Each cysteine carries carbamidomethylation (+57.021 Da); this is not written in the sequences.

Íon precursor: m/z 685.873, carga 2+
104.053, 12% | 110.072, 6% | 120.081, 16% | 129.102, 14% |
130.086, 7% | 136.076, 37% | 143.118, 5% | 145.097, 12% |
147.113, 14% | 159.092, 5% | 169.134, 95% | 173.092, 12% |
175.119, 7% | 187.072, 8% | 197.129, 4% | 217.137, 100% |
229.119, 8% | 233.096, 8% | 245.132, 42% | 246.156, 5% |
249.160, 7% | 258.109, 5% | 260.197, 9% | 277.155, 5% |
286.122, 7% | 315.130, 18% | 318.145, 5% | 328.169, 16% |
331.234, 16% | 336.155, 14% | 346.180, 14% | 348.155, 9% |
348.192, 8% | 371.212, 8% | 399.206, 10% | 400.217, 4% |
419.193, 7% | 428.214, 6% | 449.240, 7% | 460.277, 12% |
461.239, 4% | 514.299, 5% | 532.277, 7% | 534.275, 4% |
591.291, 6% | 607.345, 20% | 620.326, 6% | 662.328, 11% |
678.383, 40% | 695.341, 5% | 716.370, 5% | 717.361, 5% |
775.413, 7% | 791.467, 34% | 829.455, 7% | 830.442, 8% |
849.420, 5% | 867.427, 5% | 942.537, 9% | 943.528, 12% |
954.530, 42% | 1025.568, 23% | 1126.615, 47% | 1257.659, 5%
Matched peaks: 147.113 -> y1; 260.197 -> y2; 331.234 -> y3; 460.277 -> y4; 607.345 -> y5; 678.383 -> y6; 791.467 -> y7; 954.530 -> y8; 1025.568 -> y9; 1126.615 -> y10; 1257.659 -> y11; 245.132 -> b2; 346.180 -> b3; 129.102 -> y1-H2O; 130.086 -> y1-NH3; 620.326 -> y11-H2O²⁺; 328.169 -> b3-H2O; 399.206 -> b4-H2O; 217.137 -> a2; 145.097 -> int TA-CO; 173.092 -> int TA; 233.096 -> int MT; 249.160 -> int YL-CO; 277.155 -> int YL; 318.145 -> int TAY-H2O; 336.155 -> int TAY; 348.155 -> int AFE; 348.192 -> int AYL; 419.193 -> int AFEA; 449.240 -> int TAYL; 461.239 -> int LAFE; 104.053 -> imm M; 120.081 -> imm F; 136.076 -> imm Y
ID: LMTAYLAFEALK (confidence 99%)
Mods: none
Molecular formula: C65H103N13O17S
Intensity explained: 68%
Protein: serine-type D-Ala-D-Ala carboxypeptidase (dac, Q0KEW8)
Measured neutral mass: 1369.731 Da

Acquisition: The sample was prepared from Cupriavidus necator H16. The sample: strain: H16 (DSM 428); genome: GCA_000009285.2; material: whole cells; setting: chemostat steady state; medium: minimal medium, ammonium limitation (fructose carbon source); dilution rate: 0.20 per hour. The peptides come from proteins digested with trypsin. Note that the data were acquired on Q Exactive HF with HCD fragmentation.